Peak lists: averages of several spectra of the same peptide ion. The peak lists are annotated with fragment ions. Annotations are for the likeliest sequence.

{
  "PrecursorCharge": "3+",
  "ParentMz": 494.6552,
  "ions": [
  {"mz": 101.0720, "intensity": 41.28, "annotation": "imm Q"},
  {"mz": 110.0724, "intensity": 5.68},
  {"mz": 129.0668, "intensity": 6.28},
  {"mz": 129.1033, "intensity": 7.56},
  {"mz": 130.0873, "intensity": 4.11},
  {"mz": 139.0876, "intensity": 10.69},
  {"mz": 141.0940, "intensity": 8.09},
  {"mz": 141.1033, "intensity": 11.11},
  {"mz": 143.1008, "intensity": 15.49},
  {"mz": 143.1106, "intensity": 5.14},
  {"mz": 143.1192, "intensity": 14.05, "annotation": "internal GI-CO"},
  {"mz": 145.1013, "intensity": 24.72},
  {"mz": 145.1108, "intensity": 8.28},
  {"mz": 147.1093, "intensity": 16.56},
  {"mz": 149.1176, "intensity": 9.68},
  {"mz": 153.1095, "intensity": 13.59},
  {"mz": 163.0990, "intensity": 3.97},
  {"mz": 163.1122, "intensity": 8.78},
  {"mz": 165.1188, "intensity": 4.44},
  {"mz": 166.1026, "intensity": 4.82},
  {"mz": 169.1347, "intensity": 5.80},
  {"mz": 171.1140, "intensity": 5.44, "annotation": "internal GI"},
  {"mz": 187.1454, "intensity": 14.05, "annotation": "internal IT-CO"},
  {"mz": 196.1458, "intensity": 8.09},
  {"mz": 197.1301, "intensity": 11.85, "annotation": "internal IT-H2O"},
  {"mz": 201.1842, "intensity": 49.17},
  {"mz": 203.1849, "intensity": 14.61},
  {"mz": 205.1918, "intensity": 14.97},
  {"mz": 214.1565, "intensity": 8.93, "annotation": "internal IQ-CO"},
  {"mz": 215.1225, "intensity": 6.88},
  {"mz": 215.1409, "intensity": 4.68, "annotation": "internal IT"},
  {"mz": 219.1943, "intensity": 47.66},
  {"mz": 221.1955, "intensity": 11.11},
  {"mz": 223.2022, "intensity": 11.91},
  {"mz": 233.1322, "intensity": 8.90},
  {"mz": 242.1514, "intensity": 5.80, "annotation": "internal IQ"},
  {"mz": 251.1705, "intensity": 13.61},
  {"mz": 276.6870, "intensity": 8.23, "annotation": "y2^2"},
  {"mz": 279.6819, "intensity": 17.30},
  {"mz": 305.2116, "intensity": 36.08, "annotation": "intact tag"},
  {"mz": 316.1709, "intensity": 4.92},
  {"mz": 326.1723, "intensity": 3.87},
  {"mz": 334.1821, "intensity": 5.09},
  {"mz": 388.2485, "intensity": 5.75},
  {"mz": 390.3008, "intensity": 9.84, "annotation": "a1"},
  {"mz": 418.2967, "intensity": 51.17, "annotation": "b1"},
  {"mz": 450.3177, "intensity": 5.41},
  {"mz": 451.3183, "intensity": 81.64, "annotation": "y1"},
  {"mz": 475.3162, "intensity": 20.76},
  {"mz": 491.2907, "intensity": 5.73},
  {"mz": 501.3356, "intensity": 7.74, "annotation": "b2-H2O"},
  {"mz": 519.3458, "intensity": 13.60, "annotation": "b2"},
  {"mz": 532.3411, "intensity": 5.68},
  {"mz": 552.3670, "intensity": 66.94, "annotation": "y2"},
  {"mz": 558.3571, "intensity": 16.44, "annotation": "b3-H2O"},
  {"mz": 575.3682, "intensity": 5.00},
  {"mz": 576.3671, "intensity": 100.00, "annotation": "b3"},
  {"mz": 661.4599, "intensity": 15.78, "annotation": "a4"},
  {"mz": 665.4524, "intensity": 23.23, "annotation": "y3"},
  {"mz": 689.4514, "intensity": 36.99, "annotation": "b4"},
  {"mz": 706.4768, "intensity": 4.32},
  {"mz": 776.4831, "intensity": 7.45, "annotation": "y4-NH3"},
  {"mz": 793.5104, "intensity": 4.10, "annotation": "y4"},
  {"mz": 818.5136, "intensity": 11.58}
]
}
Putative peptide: [+304.2054]-ITGIQITK[+304.2054] - 0.99
Modifications: an iTRAQ 8-plex tag on the N-terminus and an iTRAQ 8-plex tag on K8
Calculated monoisotopic mass: 1480.9438 Da
Share of listed intensity explained: 56%
Bonds covered: 7 of 7
Residues whose order the peaks leave open: none

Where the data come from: Sampled organism(s): Escherichia coli. The peptide ions were fragmented by HCD.